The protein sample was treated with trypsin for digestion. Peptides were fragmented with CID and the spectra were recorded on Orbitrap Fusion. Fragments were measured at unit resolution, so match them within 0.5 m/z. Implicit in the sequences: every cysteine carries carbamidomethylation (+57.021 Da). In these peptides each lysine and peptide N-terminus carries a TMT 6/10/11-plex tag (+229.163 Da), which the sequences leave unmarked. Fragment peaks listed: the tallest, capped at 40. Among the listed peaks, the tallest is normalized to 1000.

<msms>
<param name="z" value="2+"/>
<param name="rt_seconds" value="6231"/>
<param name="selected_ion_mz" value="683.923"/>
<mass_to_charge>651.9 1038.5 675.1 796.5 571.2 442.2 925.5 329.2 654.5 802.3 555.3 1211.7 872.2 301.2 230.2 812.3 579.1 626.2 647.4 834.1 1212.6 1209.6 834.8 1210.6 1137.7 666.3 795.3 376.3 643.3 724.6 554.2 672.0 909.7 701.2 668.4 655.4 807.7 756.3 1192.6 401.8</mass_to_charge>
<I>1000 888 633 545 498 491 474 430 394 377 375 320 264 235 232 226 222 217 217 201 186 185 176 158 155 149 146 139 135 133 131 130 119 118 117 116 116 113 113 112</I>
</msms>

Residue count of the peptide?
Length: 11 residues.

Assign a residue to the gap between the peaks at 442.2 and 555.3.
Observed 113.1, residue mass 113.1, matched to leucine or isoleucine (L/I).

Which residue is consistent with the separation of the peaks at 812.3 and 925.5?
Difference 113.2, in line with leucine or isoleucine (L/I) (residue mass 113.1).

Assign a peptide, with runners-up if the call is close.
VIIQLPANGGR
Assignment confidence: confident, 99%

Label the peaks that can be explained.
ion	m/z
y10	1038.5
precursor-H2O²⁺	675.1
b5	796.5
y6	571.2
b2	442.2
y9	925.5
b1	329.2
b3	555.3
a1	301.2
y8	812.3
b4-NH3	666.3
y8-NH3	795.3
y6-NH3	554.2
b10	1192.6